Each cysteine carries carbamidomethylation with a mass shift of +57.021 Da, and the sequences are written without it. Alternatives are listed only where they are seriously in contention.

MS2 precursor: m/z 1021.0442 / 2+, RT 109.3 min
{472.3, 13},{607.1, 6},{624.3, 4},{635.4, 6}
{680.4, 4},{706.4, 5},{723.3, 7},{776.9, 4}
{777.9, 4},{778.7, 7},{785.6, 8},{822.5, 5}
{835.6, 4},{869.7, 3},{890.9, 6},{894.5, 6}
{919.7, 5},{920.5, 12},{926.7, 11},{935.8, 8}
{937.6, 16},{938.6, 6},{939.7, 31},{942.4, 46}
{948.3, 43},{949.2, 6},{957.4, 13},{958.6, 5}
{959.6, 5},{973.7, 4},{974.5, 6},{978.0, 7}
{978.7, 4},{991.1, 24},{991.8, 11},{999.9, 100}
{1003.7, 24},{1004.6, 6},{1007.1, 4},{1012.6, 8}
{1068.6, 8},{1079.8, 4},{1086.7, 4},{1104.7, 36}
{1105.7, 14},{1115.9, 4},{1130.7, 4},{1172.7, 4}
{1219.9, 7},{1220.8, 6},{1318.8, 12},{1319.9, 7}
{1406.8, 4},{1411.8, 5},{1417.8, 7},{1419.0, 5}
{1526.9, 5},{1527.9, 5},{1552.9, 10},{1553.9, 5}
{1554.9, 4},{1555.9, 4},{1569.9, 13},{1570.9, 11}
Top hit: [+43.0058]-DGISAHVVDLRTVYPLDK
Estimated probability: 75%
Other candidates: none found
Measured neutral mass: 2040.074 Da
Peak identities: 472.3: y4; 635.4: y5; 835.6: y7; 991.8: y8; 1104.7: y9; 1219.9: y10; 1318.8: y11; 1417.8: y12; 942.4: y17++; 624.3: b6; 723.3: b7; 822.5: b8; 937.6: b9; 1406.8: b13; 1569.9: b14; 948.3: b17++; 973.7: y8-H2O; 974.5: y8-NH3; 1086.7: y9-H2O; 1552.9: b14-NH3; 938.6: b9 M+1; 1105.7: y9 M+1; 1220.8: y10 M+1; 1319.9: y11 M+1; 1419.0: y12 M+1; 1553.9: b14-NH3 M+1; 1570.9: b14 M+1

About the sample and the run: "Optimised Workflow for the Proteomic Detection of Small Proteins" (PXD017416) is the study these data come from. The sample analysed here came from Bacillus subtilis subsp. subtilis str. 168. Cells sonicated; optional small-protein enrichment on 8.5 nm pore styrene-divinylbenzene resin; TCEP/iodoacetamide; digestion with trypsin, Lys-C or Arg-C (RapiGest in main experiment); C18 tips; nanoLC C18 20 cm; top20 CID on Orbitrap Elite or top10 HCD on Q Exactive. Experimental condition: strain: 168 trp+; material: cells; extract: Lys-C digest; method: LTQ Orbitrap Elite, CID. The protease used was trypsin. MS2 fragmentation method: CID. MS2 resolution: low (0.5 m/z tolerance).